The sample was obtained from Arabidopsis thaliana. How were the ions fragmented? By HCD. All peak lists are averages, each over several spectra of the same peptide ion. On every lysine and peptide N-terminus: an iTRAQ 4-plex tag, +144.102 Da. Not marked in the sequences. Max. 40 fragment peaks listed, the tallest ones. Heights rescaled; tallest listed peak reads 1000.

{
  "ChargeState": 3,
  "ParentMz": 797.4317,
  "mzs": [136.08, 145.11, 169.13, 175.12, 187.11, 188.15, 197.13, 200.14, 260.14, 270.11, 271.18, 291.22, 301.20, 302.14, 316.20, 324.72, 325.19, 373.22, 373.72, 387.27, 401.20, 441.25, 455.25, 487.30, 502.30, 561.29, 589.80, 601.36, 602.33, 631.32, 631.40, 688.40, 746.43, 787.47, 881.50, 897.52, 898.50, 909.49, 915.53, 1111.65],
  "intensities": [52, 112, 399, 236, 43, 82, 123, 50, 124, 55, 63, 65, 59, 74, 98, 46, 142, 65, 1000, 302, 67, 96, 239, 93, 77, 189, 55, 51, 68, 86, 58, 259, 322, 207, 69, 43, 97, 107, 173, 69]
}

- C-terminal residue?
  It is arginine (R).

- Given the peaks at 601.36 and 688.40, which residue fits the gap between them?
  Observed 87.04, residue mass 87.03, matched to serine (S).

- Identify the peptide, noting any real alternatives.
  DVKDYPDGTPVQVSVDVIR
Assignment confidence: firm
Not ruled out: none

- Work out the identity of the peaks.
  373.72 (b4++), 169.13 (internal-PV-CO), 746.43 (b4), 387.27 (y3), 688.40 (y6), 455.25 (b5++), 175.12 (y1), 787.47 (y7), 561.29 (b7++), 915.53 (y8), 325.19 (internal-PVQ), 260.14 (b1), 197.13 (internal-PV), 145.11 (tag ion), 909.49 (b5), 316.20 (b3++), 898.50 (y8-NH3), 487.30 (internal-VKD), 631.32 (b9-H2O++), 502.30 (y4), 302.14 (internal-SVD), 881.50 (a5), 1111.65 (y10), 401.20 (internal-VSVD), 271.18 (y2-NH3), 631.40 (b3), 270.11 (internal-PDG), 589.80 (b8++), 136.08 (imm Y), 601.36 (y5), 897.52 (y8-H2O), 187.11 (internal-VS)